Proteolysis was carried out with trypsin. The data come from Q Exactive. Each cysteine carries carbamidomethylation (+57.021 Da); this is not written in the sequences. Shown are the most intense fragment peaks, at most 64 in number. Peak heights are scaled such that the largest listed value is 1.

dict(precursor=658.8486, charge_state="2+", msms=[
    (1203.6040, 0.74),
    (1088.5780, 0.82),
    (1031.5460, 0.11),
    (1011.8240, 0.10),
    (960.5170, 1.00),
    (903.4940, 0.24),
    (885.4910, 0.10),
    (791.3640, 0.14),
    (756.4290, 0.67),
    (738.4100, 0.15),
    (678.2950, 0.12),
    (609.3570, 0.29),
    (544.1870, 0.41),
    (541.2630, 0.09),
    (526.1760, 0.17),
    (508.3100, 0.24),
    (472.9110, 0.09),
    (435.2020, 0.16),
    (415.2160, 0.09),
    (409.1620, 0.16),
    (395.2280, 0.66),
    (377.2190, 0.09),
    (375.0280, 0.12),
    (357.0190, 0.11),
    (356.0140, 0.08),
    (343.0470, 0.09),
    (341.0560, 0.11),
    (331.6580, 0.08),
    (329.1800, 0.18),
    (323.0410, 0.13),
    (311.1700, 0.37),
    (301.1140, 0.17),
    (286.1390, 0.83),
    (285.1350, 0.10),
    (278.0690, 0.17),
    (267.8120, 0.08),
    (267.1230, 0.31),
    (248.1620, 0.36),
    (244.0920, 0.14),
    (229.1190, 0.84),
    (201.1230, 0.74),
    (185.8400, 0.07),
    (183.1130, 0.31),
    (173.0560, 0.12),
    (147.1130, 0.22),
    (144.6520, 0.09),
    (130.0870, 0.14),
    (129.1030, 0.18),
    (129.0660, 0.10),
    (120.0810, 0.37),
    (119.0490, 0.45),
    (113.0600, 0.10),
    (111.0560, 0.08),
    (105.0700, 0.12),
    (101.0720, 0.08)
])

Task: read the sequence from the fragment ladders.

The precursor, m/z 658.8486 with charge state 2+, has neutral mass 1315.683 Da.

The y ions, taken from the C-terminus, build up from water plus a proton (19.018):
y1 147.1130: +128.0952 = K
y2 248.1620: +101.0490 = T
y3 395.2280: +147.0660 = F
y4 508.3100: +113.0820 = L/I
y5 609.3570: +101.0470 = T
y6 756.4290: +147.0720 = F
y7 903.4940: +147.0650 = F
y8 960.5170: +57.0230 = G
y9 1031.5460: +71.0290 = A
y10 1088.5780: +57.0320 = G
y11 1203.6040: +115.0260 = D
The gap from the last y ion to the whole peptide (MH+) is 113.09, which corresponds to L/I

The b-ion series, read from the N-terminus, with a start of 1.007 (one proton):
b2 229.1190: +228.1117 = a gap consistent with D + L/I, or E + V, or M + P
b3 286.1390: +57.0200 = G

IDGAGFFTIFTK matches; calculated mass 1315.681 Da. These steps cannot tell L from I.

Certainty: 99%
What each peak is:
* 101.07 = int(GA-28)
* 120.08 = imm F
* 129.07 = int(GA)
* 129.10 = y1-18
* 130.09 = y1-17
* 147.11 = y1
* 173.06 = int(DG)
* 201.12 = a2
* 229.12 = b2
* 244.09 = int(DGA)
* 248.16 = y2
* 286.14 = b3
* 301.11 = int(DGAG)
* 377.22 = y3-18
* 395.23 = y3
* 508.31 = y4
* 609.36 = y5
* 738.41 = y6-18
* 756.43 = y6
* 791.36 = b8-18
* 885.49 = y7-18
* 903.49 = y7
* 960.52 = y8
* 1031.55 = y9
* 1088.58 = y10
* 1203.60 = y11